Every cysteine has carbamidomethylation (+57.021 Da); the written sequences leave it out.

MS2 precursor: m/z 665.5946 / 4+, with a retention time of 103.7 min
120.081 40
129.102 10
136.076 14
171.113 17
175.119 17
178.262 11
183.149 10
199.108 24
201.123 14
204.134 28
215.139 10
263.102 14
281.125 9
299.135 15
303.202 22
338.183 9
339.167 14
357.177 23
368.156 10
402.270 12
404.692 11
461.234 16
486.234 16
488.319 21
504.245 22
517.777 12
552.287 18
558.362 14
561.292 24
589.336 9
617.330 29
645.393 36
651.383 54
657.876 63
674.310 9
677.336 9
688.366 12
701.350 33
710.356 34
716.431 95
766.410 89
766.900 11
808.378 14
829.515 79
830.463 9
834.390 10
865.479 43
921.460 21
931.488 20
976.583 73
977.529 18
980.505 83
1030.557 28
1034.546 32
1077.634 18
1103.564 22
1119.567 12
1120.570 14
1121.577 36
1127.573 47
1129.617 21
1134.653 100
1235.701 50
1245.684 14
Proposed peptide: HTTTHVMIISPGSGLFDVDYSLLR - confident, 99%
Modifications: none; Molecular formula: C119H187N31O36S; Calculated monoisotopic mass: 2658.3476 Da; Mass error: +0.6 ppm; Order not fixed by the main ion series: H1-V6, P11-G14, S21-L23
Assigned peaks:
766.410: y6
980.505: y8
651.383: y5
1127.573: y9
865.479: y7
120.081: immonium F
1121.577: b10
710.356: b14++
701.350: b14-H2O++
1034.546: b9
561.292: b10++
1103.564: b10-H2O
921.460: b8
488.319: y4
552.287: b10-H2O++
171.113: int(GL)
175.119: y1
461.234: b8++
299.135: int(PGSG)
201.123: int(IS)
808.378: b7
136.076: immonium Y
263.102: int(FD)
517.777: b9++
404.692: b7++
766.900: b15++
338.183: int(THV)
677.336: b6

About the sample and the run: The sample analysed here came from Saccharomyces cerevisiae. Sample conditions: material: recombinant full-length Sgo1 with condensin holo-complex; treatment: BS3 crosslinking; extract: gel band, GluC then trypsin digest. Protease: trypsin. Which instrument? Orbitrap Fusion Lumos.